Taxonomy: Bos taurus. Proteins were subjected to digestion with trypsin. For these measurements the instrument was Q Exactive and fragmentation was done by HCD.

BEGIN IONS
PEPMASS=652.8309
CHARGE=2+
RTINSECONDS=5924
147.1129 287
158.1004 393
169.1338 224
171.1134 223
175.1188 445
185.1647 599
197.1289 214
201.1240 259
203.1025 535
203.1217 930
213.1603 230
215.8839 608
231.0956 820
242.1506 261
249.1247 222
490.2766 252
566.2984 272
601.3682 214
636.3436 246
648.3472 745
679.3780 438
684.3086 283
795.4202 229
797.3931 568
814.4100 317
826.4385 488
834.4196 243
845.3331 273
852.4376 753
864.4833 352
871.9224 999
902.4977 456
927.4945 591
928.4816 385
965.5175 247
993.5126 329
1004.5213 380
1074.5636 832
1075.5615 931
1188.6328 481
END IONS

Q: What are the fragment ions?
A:
y1 175.1188
y4 566.2984
y5 679.3780
y6 826.4385
y7 927.4945
y8 1074.5636
b2 231.0956
a2 203.1025
y8 iso1 1075.5615

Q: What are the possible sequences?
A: TEFTFLDYIR
Probability correct: 0.99
Likely co-fragmented peptide: LNDGHFIPVLGFGTFAPR, 3+, precursor 653.35. Ions: y4 490.2766, y6 648.3472, b6 684.3086, y7 795.4202, b7 797.3931, y8 852.4376, y9 965.5175, b9 993.5126